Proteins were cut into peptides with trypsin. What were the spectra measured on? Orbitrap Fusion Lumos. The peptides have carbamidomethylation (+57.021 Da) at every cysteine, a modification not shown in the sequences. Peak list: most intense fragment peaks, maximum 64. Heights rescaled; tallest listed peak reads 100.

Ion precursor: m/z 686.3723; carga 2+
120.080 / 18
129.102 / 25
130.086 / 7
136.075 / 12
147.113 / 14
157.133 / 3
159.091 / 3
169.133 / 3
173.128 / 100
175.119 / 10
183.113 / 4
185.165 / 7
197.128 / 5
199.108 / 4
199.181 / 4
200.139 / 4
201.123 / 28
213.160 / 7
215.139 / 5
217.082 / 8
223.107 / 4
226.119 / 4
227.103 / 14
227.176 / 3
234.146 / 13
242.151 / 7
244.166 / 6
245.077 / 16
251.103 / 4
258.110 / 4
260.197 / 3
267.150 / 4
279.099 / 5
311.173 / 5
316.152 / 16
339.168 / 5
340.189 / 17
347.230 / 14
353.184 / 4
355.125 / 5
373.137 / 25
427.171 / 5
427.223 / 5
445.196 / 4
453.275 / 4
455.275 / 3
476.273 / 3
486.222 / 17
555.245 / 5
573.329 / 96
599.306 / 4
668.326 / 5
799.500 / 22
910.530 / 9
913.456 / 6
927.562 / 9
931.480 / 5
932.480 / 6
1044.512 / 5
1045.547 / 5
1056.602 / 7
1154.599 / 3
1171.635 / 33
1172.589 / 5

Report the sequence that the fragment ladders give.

Since the precursor at m/z 686.3723 has charge 2+, its neutral mass is 1370.730 Da.

y series (read from the C-terminus; start 19.018, water plus a proton):
y1 147.113: +128.095 = K
y2 234.146: +87.033 = S
y3 347.230: +113.084 = L/I
y4 476.273: +129.043 = E
y5 573.329: +97.056 = P
y7 799.500: +226.171 = tentatively L/I + L/I
y8 927.562: +128.062 = Q
y9 1056.602: +129.040 = E
y10 1171.635: +115.033 = D
Intact peptide (MH+) less the final y ion: 200.10 = a gap that may be L/I + S, or T + V (this step gives no order)

From a start of one proton (1.007), the b ions read from the N-terminal end:
b2 201.123: +200.116 = a gap that may be L/I + S, or T + V (this step gives no order)
b3 316.152: +115.029 = D
b4 445.196: +129.044 = E

Sequence with mass gaps: [gap 200.116]DEQ[gap 226.171]PELSK. Mass does not tell L from I, so L stands for either.

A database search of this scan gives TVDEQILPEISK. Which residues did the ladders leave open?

200.116 Da is TV, whose residues add up to 200.116.
226.171 Da is IL, whose residues add up to 226.168.
Total: 1370.729 Da calculated, 1370.730 Da from the precursor.

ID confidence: confident
Explained peaks: 129.102 = y1-H2O, 130.086 = y1-NH3, 147.113 = y1, 173.128 = a2, 183.113 = b2-H2O, 199.108 = internal-PE-CO, 199.181 = internal-IL-CO, 201.123 = b2, 217.082 = internal-DE-CO, 227.103 = internal-PE, 227.176 = internal-IL, 234.146 = y2, 242.151 = internal-QI, 245.077 = internal-DE, 258.110 = internal-EQ, 316.152 = b3, 340.189 = internal-LPE, 347.230 = y3, 355.125 = internal-DEQ-H2O, 373.137 = internal-DEQ, 427.223 = internal-PEIS, 445.196 = b4, 453.275 = internal-ILPE, 455.275 = y8-H2O++, 476.273 = y4, 486.222 = internal-DEQI, 555.245 = b5-H2O, 573.329 = y5, 668.326 = b6-H2O, 799.500 = y7, 910.530 = y8-NH3, 927.562 = y8, 1056.602 = y9, 1154.599 = y10-NH3, 1171.635 = y10